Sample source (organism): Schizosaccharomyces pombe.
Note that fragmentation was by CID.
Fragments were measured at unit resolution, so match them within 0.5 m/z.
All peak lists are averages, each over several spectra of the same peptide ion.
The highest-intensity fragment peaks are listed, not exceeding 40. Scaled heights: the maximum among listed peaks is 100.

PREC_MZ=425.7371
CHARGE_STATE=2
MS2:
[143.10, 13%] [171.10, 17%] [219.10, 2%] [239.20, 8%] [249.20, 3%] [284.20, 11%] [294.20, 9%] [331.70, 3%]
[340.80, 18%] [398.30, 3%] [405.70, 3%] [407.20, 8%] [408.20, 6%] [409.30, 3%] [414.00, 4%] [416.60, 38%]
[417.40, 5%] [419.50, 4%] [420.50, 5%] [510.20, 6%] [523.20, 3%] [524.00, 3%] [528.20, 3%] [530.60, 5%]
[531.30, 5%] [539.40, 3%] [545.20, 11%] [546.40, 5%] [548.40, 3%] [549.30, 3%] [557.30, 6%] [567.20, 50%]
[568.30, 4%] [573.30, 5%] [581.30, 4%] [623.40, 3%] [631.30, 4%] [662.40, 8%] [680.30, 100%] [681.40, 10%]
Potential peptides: {"GILGTDFK": "99%"}
Modifications: none | Chemical formula: C39H63N9O12 | Calculated mass: 849.4596 Da | Cleavages seen: 4 of 7 | Protein: ATP-dependent RNA helicase mss116, mitochondrial (mss116, O13622) | Position in protein: 240-247 | Organism: Schizosaccharomyces pombe | Order taken from the database: G1-I2, T5-D6, F7-K8
Peak labels: y6 = 680.30, y5 = 567.20, p-H2O 2+ = 416.60, y6 2+ = 340.80, b2 = 171.10, a2 = 143.10, b3 = 284.20, y6 isotope = 681.40, y2 = 294.20, y6-H2O = 662.40, b6 = 557.30, y4 = 510.20, y5 isotope = 568.30